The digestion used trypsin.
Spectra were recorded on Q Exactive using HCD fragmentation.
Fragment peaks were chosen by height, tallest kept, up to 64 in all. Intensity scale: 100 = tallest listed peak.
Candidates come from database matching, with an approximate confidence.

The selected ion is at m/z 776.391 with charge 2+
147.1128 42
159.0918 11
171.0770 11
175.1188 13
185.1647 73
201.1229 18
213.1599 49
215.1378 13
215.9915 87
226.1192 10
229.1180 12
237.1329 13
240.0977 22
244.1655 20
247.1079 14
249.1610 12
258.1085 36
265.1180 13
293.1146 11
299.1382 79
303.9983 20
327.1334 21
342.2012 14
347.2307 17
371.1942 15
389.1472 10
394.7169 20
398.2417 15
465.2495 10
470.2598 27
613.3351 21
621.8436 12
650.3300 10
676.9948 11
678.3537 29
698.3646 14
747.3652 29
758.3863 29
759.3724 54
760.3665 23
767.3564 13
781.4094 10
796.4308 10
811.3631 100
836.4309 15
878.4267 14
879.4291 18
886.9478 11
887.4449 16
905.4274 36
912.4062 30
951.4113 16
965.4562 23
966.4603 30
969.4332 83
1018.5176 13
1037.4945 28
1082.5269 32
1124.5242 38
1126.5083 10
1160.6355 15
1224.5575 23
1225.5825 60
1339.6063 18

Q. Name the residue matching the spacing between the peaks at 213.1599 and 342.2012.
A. Gap: 129.0413 | Match: glutamate (E) | Residue mass: 129.0426

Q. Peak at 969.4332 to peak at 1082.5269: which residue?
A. gap=113.0937; residue=leucine or isoleucine (L/I); residue mass=113.0841

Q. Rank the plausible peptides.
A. VIEQLGTPSADFM(ox)K (0.99)

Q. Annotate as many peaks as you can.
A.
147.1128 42 y1
159.0918 11 unknown
171.0770 11 unknown
175.1188 13 unknown
185.1647 73 a2
201.1229 18 unknown
213.1599 49 b2
215.1378 13 unknown
215.9915 87 unknown
226.1192 10 unknown
229.1180 12 unknown
237.1329 13 unknown
240.0977 22 unknown
244.1655 20 unknown
247.1079 14 unknown
249.1610 12 unknown
258.1085 36 unknown
265.1180 13 unknown
293.1146 11 unknown
299.1382 79 unknown
303.9983 20 unknown
327.1334 21 unknown
342.2012 14 b3
347.2307 17 unknown
371.1942 15 int IEQ
389.1472 10 unknown
394.7169 20 unknown
398.2417 15 unknown
465.2495 10 unknown
470.2598 27 b4
613.3351 21 unknown
621.8436 12 unknown
650.3300 10 unknown
676.9948 11 unknown
678.3537 29 unknown
698.3646 14 unknown
747.3652 29 y7-CH4SO
758.3863 29 unknown
759.3724 54 unknown
760.3665 23 unknown
767.3564 13 unknown
781.4094 10 unknown
796.4308 10 unknown
811.3631 100 y7
836.4309 15 unknown
878.4267 14 unknown
879.4291 18 unknown
886.9478 11 unknown
887.4449 16 unknown
905.4274 36 unknown
912.4062 30 y8
951.4113 16 y9-H2O
965.4562 23 unknown
966.4603 30 unknown
969.4332 83 y9
1018.5176 13 y10-CH4SO
1037.4945 28 unknown
1082.5269 32 y10
1124.5242 38 unknown
1126.5083 10 unknown
1160.6355 15 unknown
1224.5575 23 unknown
1225.5825 60 unknown
1339.6063 18 y12

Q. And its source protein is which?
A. Stress-activated protein kinase JNK (MAPK9, A0A3Q1LJU7), residues 237 to 250.

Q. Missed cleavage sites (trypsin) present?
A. None.